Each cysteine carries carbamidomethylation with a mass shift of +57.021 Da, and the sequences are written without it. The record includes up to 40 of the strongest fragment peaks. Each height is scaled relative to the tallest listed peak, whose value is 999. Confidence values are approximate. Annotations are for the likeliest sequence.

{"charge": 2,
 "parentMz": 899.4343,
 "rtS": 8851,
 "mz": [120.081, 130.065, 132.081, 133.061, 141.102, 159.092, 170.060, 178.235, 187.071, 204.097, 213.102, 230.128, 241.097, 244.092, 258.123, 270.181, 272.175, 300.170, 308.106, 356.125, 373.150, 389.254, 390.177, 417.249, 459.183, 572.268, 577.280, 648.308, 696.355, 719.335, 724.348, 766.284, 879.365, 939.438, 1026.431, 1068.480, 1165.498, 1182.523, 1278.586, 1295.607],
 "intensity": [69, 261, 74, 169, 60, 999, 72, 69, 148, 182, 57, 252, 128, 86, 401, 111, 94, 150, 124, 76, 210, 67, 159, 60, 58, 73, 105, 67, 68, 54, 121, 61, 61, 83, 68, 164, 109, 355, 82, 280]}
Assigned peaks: 133.061 y1 +N, 204.097 y2 +A, 390.177 y3 +W, 270.181 b3 +LGV, 417.249 b4 +F, 577.280 b5 +C, 724.348 b6 +F, 939.438 b8 +SQ, 1068.480 b9 +E, 1182.523 b10 +N, 1295.607 b11 +I, 187.071 y2-NH3, 373.150 y3-NH3, 1165.498 b10-NH3, 1278.586 b11-NH3, 389.254 a4, 696.355 a6, 230.128 int(WA-CO), 244.092 int(EN), 258.123 int(WA), 272.175 int(IW-CO), 300.170 int(IW), 308.106 int(FC), 459.183 int(SQEN), 120.081 immonium F, 159.092 immonium W
Candidates, best first: {"LGVFCFSQENIIWAN": 0.99}
Modified residues: only the fixed ones | Chemical formula: C83H120N20O23S | Error: -0.9 ppm | Backbone bonds with an ion: 11 of 14 | Organism: Homo sapiens | Precursor neutral mass: 1796.854 Da | Residues the ladder does not order: L1-V3, S7-Q8

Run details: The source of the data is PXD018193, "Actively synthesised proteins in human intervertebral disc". The sample under study is from Homo sapiens. Cleavage enzyme: trypsin. Instrument and fragmentation method: Orbitrap Fusion Lumos, HCD.